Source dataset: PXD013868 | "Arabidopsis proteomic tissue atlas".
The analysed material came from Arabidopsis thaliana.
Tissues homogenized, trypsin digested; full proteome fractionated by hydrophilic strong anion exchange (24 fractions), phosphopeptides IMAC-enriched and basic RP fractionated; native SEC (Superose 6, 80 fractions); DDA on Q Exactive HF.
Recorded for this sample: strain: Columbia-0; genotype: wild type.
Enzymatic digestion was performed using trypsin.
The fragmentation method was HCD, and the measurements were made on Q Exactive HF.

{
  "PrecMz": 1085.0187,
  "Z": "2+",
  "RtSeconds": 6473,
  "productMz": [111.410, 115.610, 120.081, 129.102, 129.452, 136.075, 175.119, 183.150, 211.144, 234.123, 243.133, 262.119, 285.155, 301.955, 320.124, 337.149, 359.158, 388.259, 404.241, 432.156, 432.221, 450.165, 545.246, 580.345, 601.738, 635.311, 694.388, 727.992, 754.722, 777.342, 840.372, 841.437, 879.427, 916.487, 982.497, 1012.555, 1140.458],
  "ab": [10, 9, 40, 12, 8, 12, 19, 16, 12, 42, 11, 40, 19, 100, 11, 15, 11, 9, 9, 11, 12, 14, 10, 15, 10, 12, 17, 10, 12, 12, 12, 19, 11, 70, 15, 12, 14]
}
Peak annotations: 337.149 [y3+ +NFG], 635.311 [y6+ +QGI], 916.487 [y9+ +PLA], 450.165 [b4+], 1140.458 [b10+], 320.124 [y3-NH3+], 432.221 [y4-H2O+], 432.156 [b4-H2O+], 285.155 [internal GIN], 580.345 [internal PLAQGI], 120.081 [imm F], 136.075 [imm Y]
Likeliest peptide: STC[+57.0215]TINYGNELPLAQGINFG (probable)
Modified residues: carbamidomethylation on C3 | Formula: C94H145N25O32S | Mass error: +0.9 ppm | Species: Arabidopsis thaliana | Observed mass: 2168.023 Da | Order not fixed by the main ion series: S1-T4, I5-E10, P12-A14, Q15-I17, N18-G20